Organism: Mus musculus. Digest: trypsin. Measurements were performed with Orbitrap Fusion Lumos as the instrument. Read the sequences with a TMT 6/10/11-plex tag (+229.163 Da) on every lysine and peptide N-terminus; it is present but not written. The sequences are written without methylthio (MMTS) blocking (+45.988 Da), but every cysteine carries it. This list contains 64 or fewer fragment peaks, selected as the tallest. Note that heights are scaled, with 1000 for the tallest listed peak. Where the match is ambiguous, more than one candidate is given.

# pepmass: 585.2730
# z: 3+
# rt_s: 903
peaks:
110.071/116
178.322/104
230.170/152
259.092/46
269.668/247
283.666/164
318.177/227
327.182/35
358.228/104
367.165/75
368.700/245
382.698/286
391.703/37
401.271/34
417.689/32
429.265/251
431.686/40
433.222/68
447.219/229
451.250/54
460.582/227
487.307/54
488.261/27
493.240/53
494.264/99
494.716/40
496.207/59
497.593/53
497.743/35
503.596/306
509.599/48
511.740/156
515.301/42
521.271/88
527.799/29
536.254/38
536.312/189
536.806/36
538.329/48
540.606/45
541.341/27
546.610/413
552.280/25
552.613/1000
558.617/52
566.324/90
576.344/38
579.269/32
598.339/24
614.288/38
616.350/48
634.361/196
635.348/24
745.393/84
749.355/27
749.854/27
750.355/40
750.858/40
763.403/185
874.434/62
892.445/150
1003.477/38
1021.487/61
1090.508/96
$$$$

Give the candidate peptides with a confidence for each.
QAHS(ph)EEEEEK [firm]

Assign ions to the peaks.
{"p-H3PO4^3+": 552.613, "b5-H3PO4^2+": 382.698, "b2": 429.265, "b6-H3PO4^2+": 447.219, "b4-H3PO4^2+": 318.177, "y3": 634.361, "y4": 763.403, "b3^2+": 283.666, "b7-H3PO4^2+": 511.740, "tag ion": 230.170, "y5": 892.445, "H immonium": 110.071, "b1": 358.228, "y7-H3PO4": 1090.508, "b3": 566.324, "y4-H2O": 745.393, "b4^2+": 367.165, "y5-H2O": 874.434, "y6": 1021.487, "b6^2+": 496.207, "y2-H2O": 487.307, "y3-H2O": 616.350, "a3": 538.329, "internal EE": 259.092, "b5^2+": 431.686, "y8-H3PO4^2+": 614.288, "y6-H2O": 1003.477, "a2": 401.271, "p-H2O^3+": 579.269, "b4-H3PO4": 635.348}

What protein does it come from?
Histidine-rich Ca2+ binding protein (Hrc, Q9QZV4), residues 539 to 548.

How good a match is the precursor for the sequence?
Taking 585.2730 as the calculated m/z, the error equals -0.1 ppm.

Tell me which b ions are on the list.
b1, b2, b3, b4, b5 and b6.

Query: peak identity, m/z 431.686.
mz=431.686; ion=b5^2+; description=the first 5 residues (QAHSE), charge 2+